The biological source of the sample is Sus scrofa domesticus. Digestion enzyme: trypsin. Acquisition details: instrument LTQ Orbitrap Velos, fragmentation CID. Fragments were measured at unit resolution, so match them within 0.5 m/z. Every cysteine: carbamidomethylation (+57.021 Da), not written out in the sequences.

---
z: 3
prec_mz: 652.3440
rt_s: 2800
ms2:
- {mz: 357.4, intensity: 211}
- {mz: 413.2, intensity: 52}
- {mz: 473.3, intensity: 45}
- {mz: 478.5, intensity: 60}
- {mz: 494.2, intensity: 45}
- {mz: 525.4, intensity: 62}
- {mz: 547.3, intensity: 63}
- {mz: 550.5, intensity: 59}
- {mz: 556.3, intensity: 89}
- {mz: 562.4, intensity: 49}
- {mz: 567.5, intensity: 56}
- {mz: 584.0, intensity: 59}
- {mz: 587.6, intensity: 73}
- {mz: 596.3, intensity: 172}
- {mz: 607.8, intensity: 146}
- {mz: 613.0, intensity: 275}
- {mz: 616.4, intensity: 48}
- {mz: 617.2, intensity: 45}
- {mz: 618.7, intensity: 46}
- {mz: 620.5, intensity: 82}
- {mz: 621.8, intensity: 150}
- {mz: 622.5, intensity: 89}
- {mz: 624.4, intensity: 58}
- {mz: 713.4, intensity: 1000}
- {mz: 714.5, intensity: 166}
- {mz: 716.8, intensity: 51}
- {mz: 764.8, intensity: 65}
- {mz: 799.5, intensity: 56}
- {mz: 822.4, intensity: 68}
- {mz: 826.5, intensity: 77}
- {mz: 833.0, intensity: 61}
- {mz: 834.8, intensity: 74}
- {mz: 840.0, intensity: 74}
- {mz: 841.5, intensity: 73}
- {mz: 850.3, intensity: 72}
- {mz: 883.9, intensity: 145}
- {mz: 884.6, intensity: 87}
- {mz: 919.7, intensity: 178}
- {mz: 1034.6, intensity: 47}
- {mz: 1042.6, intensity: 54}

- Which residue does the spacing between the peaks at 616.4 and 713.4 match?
  The spacing comes out at 97.0. That corresponds to proline (P), residue mass 97.1.

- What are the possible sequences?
  AEKGPIVEMSSIPPSKDAV
Confidence in the match: 0.99

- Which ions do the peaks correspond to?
  y6 at 616.4, y7 at 713.4, y7(2+) at 357.4, b6 at 596.3, b9(2+) at 478.5, b10 at 1042.6, b17(2+) at 883.9, b18(2+) at 919.7, b11-18(2+) at 556.3, b12-18(2+) at 613.0, b12(2+) or y12-18(2+) at 621.8, y7 13C at 714.5

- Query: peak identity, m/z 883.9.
  m/z 883.9 is assigned as b17(2+), that is, the first 17 residues (AEKGPIVEMSSIPPSKD), charge 2+.

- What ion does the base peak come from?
  The ion observed at m/z 713.4 is y7. It represents the last 7 residues (PPSKDAV), charge 1+.